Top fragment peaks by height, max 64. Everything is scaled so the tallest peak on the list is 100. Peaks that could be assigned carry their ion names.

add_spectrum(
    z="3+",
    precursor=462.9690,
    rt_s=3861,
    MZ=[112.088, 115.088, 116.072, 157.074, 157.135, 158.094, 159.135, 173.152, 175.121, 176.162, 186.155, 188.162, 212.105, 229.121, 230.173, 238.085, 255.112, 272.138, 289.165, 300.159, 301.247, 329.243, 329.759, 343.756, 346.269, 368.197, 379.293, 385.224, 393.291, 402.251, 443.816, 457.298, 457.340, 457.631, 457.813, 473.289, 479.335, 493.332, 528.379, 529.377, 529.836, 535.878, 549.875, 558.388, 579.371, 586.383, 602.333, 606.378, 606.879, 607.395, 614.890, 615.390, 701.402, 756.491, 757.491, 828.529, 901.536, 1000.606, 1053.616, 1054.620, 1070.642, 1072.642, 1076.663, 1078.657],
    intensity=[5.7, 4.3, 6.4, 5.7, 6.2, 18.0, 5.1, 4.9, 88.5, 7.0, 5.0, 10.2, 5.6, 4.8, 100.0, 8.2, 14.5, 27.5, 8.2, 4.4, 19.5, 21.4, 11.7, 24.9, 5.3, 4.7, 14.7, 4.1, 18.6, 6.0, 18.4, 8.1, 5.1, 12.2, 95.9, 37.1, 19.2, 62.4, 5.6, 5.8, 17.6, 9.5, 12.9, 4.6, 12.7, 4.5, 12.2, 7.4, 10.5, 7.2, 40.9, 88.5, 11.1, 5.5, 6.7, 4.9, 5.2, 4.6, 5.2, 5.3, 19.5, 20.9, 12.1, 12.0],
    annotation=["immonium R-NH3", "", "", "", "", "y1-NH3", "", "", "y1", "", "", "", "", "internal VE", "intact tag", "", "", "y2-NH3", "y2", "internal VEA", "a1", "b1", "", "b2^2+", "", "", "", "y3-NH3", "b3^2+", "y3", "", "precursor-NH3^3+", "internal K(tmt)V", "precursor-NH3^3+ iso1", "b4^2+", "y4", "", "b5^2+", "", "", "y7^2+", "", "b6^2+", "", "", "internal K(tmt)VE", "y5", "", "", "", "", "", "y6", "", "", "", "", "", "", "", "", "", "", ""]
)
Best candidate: (tmt)-VK(tmt)VEALNR
Match probability: 99%
Other contenders: -
Monoisotopic mass: 1385.8760 Da
Precursor mass error: +6.6 ppm
Source protein: Peptide deformylase (def, B8FS81)
Measured neutral mass: 1385.885 Da

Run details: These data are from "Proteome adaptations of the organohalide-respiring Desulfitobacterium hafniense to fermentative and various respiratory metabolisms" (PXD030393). The sample material stems from Desulfitobacterium hafniense DCB-2. Sample conditions: strain: DCB-2; material: cells; extract: OFF-Gel peptide fraction; fraction: 12. Proteins were cut into peptides with trypsin. The mass spectrometer used was Orbitrap Fusion Lumos, with HCD as the fragmentation method.